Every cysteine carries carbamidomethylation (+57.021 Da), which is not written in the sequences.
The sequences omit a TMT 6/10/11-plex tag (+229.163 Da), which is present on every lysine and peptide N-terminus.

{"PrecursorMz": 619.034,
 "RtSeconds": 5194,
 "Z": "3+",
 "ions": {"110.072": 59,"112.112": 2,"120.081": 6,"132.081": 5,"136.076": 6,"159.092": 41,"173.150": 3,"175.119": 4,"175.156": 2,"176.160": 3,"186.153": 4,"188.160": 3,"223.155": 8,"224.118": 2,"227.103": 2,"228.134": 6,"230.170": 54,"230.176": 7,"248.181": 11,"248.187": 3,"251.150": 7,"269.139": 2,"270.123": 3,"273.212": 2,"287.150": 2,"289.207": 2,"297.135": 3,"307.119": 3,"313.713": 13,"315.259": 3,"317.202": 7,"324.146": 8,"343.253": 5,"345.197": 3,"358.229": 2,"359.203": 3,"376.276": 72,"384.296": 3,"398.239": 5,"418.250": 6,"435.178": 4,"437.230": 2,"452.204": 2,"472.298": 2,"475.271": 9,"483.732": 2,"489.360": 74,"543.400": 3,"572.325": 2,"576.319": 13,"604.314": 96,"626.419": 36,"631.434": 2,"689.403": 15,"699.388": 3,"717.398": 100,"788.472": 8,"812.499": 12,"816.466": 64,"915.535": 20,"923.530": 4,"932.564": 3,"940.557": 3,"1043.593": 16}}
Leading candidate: STGELVVQWHLK
Chance of being right: 99%
Competing matches: none close
Modified residues: only the fixed ones; Formula: C80[13C]8H141N19[15N]2O22; Cleavages seen: 11 of 11; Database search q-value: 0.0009; Observed mass: 1854.080 Da
Marked peaks:
y1: 376.276
y2: 489.360
y3: 626.419
y3^2+: 313.713
y4: 812.499
y5: 940.557
b1: 317.202
b2: 418.250
b3: 475.271
b4: 604.314
b5: 717.398
b6: 816.466
b7: 915.535
b8: 1043.593
y4-NH3^2+: 398.239
y5-NH3: 923.530
b5-H2O: 699.388
a1: 289.207
a4: 576.319
a5: 689.403
a6: 788.472
internal-HL-CO: 223.155
internal-VQ: 228.134
internal-HL: 251.150
internal-WH: 324.146
internal-WHL: 437.230
internal-QWH: 452.204
imm(H): 110.072
imm(W): 159.092
cleaved tag: 230.170

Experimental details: The sample under study is from Homo sapiens. Sample details: run type: fraction series; material: cells; fraction: 6. Proteins were proteolysed with trypsin. Tandem mass spectra were obtained on Q Exactive HF by means of HCD fragmentation.